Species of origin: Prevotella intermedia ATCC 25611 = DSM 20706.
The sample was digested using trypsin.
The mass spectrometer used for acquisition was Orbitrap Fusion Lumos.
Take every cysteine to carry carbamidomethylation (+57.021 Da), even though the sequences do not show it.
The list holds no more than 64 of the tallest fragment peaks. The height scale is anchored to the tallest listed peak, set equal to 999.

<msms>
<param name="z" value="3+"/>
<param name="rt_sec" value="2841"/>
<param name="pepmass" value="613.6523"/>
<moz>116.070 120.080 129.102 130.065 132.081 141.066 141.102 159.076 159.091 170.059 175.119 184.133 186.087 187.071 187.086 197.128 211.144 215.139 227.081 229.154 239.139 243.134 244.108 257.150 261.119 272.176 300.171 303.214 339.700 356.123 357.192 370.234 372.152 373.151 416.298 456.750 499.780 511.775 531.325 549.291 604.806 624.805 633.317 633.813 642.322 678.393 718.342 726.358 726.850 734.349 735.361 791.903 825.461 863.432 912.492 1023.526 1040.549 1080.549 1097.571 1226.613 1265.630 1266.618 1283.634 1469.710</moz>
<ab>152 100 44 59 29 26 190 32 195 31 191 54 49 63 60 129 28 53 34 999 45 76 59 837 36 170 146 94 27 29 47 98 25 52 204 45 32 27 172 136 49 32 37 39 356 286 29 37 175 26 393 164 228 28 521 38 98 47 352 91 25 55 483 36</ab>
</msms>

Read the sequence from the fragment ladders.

The precursor is at m/z 613.6523, its charge is 3+, and its neutral mass is 1837.935 Da.

With water plus a proton (19.018) as the starting point, the y ladder from the C-terminus reads:
y1 175.119: +156.101 = R
y2 303.214: +128.095 = K
y3 416.298: +113.084 = L/I
y4 531.325: +115.027 = D
y5 678.393: +147.068 = F
y6 825.461: +147.068 = F
y7 912.492: +87.031 = S
y8 1040.549: +128.057 = Q
y9 1097.571: +57.022 = G
y10 1226.613: +129.042 = E
y11 1283.634: +57.021 = G
y12 1469.710: +186.076 = W
From the last y ion up to MH+: 369.23 = a gap that this step does not resolve

b series (read from the N-terminus; start 1.007, a proton):
b2 257.150: +256.143 = a gap that could be K + Q
b3 370.234: +113.084 = L/I

Combined: <gap 256.143>LWGEGQSFFDLKR. These steps give only the mass of each gap. Mass does not tell L from I, so L stands for either.

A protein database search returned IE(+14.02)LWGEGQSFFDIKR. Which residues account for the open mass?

The gap of 256.143 is IE(+14.02), calculated 256.142.
Peptide mass: 1837.936 Da (calculated).

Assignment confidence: probable, 90%
Fragment matches:
ion	m/z
y1+	175.119
y2+	303.214
y3+	416.298
y4+	531.325
y5+	678.393
y5++	339.700
y6+	825.461
y7+	912.492
y7++	456.750
y8+	1040.549
y9+	1097.571
y9++	549.291
y10+	1226.613
y11+	1283.634
y11++	642.322
y12+	1469.710
y12++	735.361
y13++	791.903
y14++	863.432
b2+	257.150
b3+	370.234
y8-NH3+	1023.526
y8-H2O++	511.775
y9-NH3+	1080.549
y10-H2O++	604.806
y11-H2O+	1265.630
y11-NH3+	1266.618
y11-H2O++	633.317
y11-NH3++	633.813
y12-H2O++	726.358
y12-NH3++	726.850
b2-H2O+	239.139
a2+	229.154
internal-GE-CO	159.076
internal-GQ	186.087
internal-GE	187.071
internal-WG	244.108
internal-LW-CO	272.176
internal-LW	300.171
internal-LWG	357.192
internal-GEGQ	372.152
internal-WGE	373.151
imm F	120.080
imm W	159.091